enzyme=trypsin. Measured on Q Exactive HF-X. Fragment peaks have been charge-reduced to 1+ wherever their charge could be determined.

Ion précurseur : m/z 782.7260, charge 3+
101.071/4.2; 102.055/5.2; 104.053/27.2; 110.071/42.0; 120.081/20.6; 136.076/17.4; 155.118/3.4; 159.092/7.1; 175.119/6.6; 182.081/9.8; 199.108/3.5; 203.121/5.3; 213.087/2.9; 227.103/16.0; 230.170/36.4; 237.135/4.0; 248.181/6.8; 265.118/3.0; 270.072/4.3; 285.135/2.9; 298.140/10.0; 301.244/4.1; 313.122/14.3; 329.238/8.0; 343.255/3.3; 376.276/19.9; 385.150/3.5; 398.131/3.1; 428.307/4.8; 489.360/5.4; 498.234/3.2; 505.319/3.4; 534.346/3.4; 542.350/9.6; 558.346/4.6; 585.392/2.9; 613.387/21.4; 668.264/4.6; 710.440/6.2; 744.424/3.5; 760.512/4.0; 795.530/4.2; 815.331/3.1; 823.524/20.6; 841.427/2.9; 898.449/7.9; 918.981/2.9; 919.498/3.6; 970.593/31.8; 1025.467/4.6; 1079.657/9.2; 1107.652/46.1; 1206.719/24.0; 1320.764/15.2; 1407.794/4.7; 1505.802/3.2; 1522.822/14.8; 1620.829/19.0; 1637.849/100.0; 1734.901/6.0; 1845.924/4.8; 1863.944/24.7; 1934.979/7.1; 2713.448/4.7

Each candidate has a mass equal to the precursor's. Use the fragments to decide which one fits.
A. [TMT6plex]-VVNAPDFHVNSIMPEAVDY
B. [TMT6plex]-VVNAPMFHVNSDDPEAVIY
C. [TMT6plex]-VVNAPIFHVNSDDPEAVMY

The answer is [TMT6plex]-VVNAPIFHVNSDDPEAVMY, option C.

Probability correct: 99%
Identified fragments: 182.08: y1, 313.12: y2, 329.24: b1, 428.31: b2, 542.35: b3, 613.39: b4, 710.44: b5, 823.52: b6, 970.59: b7, 1107.65: b8, 1206.72: b9, 1320.76: b10, 1407.79: b11, 1522.82: b12, 1637.85: b13, 1734.90: b14, 1863.94: b15, 1934.98: b16, 1505.80: b12-NH3, 1620.83: b13-NH3, 1845.92: b15-H2O, 301.24: a1, 585.39: a4, 795.53: a6, 1079.66: a8, 199.11: int PE-CO, 213.09: int DP, 227.10: int PE, 237.14: int HV, 285.14: int FH, 298.14: int PEA, 102.06: immonium E, 104.05: immonium M, 110.07: immonium H, 120.08: immonium F, 136.08: immonium Y, 230.17: tag ion